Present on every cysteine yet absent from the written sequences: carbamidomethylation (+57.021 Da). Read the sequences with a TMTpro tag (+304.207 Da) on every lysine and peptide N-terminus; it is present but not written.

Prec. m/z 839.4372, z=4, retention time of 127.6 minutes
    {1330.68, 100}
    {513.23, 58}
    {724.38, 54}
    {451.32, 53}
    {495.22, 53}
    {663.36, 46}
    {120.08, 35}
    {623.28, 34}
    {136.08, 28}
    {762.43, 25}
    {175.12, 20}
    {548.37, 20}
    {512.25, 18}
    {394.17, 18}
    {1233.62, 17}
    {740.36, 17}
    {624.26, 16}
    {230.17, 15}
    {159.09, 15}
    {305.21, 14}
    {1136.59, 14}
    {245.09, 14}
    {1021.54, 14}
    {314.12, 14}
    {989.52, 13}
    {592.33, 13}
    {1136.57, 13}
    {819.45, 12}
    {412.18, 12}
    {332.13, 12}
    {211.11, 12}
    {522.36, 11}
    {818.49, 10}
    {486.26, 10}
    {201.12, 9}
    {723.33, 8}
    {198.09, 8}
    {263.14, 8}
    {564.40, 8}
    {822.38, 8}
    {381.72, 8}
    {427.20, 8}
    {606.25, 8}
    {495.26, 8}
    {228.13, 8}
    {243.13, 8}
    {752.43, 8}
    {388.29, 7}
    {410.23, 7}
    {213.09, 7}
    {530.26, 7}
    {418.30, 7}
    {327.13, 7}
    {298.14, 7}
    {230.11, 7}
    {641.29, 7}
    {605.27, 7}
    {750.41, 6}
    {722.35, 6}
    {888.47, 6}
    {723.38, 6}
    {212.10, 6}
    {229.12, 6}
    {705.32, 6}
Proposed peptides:
  GTEAVGSTFLEAIPM(ox)SLPPDVEFNRPFL (0.75)
  GTEAVGSTFLEAIP(ox)MSLPPDVEFNRPFL (0.15)
These differ only in where the modification sits.
Observed mass: 3353.720 Da
Interpreted peaks for the leading candidate: 120.08 is Imm-F; 228.13 is internal AVG; 305.21 is intact tag; 314.12 is internal PM(ox)S-H2O; 332.13 is internal PM(ox)S; 592.33 is b3; 663.36 is b4; 762.43 is b5; 819.45 is b6; 888.47 is b7-H2O; 989.52 is b8-H2O; 1021.54 is y8; 1136.57 is y9; 1136.59 is b9-H2O; 1233.62 is y10; 1330.68 is y11

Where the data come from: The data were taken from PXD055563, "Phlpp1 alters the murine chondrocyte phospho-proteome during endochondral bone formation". Sample organism: Mus musculus. Digested with trypsin. Instrument of acquisition: Orbitrap Fusion Lumos.